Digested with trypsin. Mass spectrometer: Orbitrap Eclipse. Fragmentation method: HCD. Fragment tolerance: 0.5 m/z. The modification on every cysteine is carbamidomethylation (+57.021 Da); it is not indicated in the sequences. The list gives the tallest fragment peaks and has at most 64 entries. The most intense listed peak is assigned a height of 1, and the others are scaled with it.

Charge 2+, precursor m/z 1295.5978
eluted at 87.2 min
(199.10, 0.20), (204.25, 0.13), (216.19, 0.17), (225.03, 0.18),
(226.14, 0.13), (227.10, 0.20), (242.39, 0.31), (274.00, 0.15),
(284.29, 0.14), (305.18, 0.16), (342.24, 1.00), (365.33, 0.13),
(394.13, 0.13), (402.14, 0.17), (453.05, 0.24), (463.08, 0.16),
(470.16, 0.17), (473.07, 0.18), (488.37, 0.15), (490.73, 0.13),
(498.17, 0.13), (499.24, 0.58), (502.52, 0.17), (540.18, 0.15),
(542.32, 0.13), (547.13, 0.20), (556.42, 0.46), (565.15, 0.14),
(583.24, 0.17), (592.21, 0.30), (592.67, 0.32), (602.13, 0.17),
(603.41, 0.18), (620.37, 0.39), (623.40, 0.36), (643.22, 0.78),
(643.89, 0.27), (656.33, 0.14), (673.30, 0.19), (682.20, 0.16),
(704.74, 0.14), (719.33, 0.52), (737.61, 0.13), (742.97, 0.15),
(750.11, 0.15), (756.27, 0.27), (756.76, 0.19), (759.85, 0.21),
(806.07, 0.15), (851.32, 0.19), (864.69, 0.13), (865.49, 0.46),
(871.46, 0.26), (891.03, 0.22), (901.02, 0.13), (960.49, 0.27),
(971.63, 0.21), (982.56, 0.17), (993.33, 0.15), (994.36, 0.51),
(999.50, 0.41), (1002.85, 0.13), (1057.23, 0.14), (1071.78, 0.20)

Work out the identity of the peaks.
305.18 → y3
402.14 → y4
499.24 → y5
556.42 → y6
643.22 → y7
756.27 → y8
871.46 → y9
999.50 → y10
865.49 → y16^2
242.39 → b2
583.24 → b5
960.49 → b8
216.19 → y2-H2O
982.56 → y10-NH3
225.03 → b2-NH3
565.15 → b5-H2O or y11^2

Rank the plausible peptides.
1. IQPEDMFVCDINEQDISGPPASK	confident

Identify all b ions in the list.
b2, b5 and b8.

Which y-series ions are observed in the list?
y3, y4, y5, y6, y7, y8, y9, y10 and y16.